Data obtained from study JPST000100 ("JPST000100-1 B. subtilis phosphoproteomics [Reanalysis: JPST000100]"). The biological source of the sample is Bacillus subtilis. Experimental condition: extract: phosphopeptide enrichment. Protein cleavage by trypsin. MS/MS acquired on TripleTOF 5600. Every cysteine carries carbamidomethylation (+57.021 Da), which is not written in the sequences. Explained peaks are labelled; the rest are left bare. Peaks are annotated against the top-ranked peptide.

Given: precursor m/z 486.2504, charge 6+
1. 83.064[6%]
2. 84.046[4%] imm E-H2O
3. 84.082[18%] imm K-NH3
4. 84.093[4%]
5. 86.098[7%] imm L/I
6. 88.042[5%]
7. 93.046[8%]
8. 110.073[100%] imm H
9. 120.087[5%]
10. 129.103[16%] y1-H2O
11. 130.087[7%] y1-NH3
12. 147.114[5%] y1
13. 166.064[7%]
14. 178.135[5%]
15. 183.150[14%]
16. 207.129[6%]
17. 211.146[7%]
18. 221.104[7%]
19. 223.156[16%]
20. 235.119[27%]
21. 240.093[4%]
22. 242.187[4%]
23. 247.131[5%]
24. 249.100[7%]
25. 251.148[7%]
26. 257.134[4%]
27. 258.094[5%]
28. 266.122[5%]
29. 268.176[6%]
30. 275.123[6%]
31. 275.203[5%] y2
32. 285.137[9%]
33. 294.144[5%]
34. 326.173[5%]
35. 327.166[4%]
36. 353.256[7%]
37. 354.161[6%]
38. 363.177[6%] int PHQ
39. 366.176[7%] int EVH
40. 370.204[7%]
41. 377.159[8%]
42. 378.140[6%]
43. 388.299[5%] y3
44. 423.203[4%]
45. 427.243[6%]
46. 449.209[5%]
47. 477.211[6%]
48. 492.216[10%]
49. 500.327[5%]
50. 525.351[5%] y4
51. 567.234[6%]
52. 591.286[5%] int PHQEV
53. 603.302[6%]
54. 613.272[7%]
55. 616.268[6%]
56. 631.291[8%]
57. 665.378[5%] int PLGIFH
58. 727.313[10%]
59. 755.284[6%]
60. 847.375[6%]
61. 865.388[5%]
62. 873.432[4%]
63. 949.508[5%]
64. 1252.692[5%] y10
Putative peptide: NNRTDEEHPLGIFHPHQEVHHIKK [60%]